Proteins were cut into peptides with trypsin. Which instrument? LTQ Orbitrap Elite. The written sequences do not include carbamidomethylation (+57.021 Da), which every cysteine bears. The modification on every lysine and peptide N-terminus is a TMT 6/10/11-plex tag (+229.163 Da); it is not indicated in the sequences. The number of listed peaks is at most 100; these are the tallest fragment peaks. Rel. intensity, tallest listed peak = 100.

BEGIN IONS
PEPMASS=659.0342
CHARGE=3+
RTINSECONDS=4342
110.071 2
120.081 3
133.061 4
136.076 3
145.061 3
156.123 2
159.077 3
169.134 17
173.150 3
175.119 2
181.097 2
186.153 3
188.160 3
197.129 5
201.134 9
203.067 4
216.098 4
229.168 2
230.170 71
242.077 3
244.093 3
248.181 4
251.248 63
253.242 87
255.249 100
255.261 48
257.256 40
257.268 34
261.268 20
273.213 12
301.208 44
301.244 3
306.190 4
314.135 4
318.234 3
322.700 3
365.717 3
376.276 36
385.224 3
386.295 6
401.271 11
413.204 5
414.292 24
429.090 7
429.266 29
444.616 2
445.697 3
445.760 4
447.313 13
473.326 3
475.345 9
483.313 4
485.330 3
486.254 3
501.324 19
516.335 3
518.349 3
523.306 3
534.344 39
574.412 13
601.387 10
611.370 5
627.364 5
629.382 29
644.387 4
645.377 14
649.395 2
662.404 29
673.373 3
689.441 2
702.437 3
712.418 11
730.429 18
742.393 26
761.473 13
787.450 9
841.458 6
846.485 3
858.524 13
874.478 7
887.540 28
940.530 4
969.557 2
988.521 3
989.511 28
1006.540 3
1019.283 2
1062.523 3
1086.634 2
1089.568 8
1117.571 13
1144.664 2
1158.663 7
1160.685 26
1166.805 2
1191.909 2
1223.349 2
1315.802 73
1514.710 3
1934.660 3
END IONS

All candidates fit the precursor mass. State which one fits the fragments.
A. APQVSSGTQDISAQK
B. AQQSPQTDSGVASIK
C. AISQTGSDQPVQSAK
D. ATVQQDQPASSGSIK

AISQTGSDQPVQSAK (C).

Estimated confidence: very high
Labelled peaks: y1 +K (376.28); y2 +A (447.31); y3 +S (534.34); y4 +Q (662.40); y5 +V (761.47); y6 +P (858.52); b1 +A (301.21); b2 +I (414.29); b3 +S (501.32); b4 +Q (629.38); b5 +T (730.43); b6 +G (787.45); b7 +S (874.48); b8 +D (989.51); b9 +Q (1117.57); y3-H2O (516.34); y4-H2O (644.39); y4-NH3 (645.38); y4-H2O^2 (322.70); y7-NH3 (969.56); b3-H2O (483.31); b4-H2O (611.37); b5-H2O (712.42); a1 (273.21); a2 (386.30); a3 (473.33); a4 (601.39); a5 (702.44); a7 (846.49); a9 (1089.57); whole tag (230.17)